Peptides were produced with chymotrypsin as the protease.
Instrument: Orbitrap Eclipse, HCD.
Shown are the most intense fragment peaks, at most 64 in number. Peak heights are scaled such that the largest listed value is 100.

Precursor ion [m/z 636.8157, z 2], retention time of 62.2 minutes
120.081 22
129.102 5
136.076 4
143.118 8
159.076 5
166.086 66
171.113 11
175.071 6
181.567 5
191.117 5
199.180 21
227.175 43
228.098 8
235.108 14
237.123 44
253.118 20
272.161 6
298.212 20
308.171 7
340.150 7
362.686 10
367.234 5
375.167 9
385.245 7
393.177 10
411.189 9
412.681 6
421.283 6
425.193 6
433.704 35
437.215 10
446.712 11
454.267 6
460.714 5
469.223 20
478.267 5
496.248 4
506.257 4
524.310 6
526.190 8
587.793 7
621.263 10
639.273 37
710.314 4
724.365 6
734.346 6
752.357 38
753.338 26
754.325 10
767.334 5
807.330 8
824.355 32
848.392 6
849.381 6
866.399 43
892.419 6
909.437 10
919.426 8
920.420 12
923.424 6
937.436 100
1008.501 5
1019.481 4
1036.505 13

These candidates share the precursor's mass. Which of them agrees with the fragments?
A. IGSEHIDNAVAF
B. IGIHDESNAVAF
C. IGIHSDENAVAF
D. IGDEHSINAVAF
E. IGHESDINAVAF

E, that is, IGHESDINAVAF. Matched b and y ions per candidate: 9 for A, 9 for B, 9 for C, 10 for D and 12 for E.

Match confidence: 0.99
Identified fragments:
- 120.081: Imm-F
- 143.118: a2
- 166.086: y1
- 171.113: b2
- 237.123: y2
- 308.171: b3
- 425.193: b8-NH3^2
- 433.704: b8^2
- 437.215: b4
- 460.714: b9-NH3^2
- 469.223: b9^2
- 621.263: b6-H2O
- 639.273: b6
- 724.365: a7
- 734.346: b7-H2O
- 752.357: b7
- 848.392: b8-H2O
- 849.381: b8-NH3
- 866.399: b8
- 909.437: a9
- 919.426: b9-H2O
- 937.436: b9
- 1019.481: b10-NH3
- 1036.505: b10